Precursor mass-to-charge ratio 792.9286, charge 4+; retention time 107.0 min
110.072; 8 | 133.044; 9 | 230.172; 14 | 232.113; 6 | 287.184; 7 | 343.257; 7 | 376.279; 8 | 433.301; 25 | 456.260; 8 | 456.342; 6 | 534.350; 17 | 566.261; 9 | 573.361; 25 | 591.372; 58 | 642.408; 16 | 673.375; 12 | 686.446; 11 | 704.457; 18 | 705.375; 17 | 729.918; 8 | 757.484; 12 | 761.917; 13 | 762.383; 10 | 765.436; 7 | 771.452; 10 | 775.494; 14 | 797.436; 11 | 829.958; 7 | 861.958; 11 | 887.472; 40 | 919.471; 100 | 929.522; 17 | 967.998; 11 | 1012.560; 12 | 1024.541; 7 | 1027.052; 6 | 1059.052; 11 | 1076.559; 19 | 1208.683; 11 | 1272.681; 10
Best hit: (+229.16)-LIADETGM(+15.99)PVHLAEDPLSC(+57.02)VALGTGK(+229.16)
Certainty: 0.99
PTMs: a TMT 6/10/11-plex tag on the N-terminus, oxidation on M8, carbamidomethylation on C19 and a TMT 6/10/11-plex tag on K26; Formula: C132[13C]8H232N32[15N]2O44S2; Precursor mass error: +7.6 ppm; Cleavages seen: 20 of 25; Protein match: Cell shape-determining protein MreB (mreB, B8FVF4); Position in protein: 296-321; Order not fixed by the main ion series: A3-D4, T6-G7, P9-V10, S18-V20
What each peak is: 110.072 = H immonium, 133.044 = C(cam) immonium, 230.172 = whole tag, 287.184 = y4-H2O²⁺, 343.257 = b1, 376.279 = y1, 433.301 = y2, 456.342 = b2, 534.350 = y3, 573.361 = y4-H2O, 591.372 = y4, 642.408 = b4, 686.446 = y5-H2O, 704.457 = y5, 705.375 = b11²⁺, 757.484 = y6-H2O, 761.917 = b12²⁺, 771.452 = b5, 775.494 = y6, 797.436 = b13²⁺, 861.958 = b14²⁺, 919.471 = b15²⁺, 929.522 = b7, 967.998 = b16²⁺, 1012.560 = b8-CH4SO, 1024.541 = b17²⁺, 1059.052 = b18-H2O²⁺, 1076.559 = b8, 1208.683 = b10-CH4SO, 1272.681 = b10

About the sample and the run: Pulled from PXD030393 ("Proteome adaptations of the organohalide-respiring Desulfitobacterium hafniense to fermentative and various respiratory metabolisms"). The sample analysed here came from Desulfitobacterium hafniense DCB-2. Conditions of this sample: strain: DCB-2; material: cells; extract: OFF-Gel peptide fraction; fraction: 01. Protein cleavage by trypsin. Acquisition details: instrument Orbitrap Fusion Lumos, fragmentation HCD.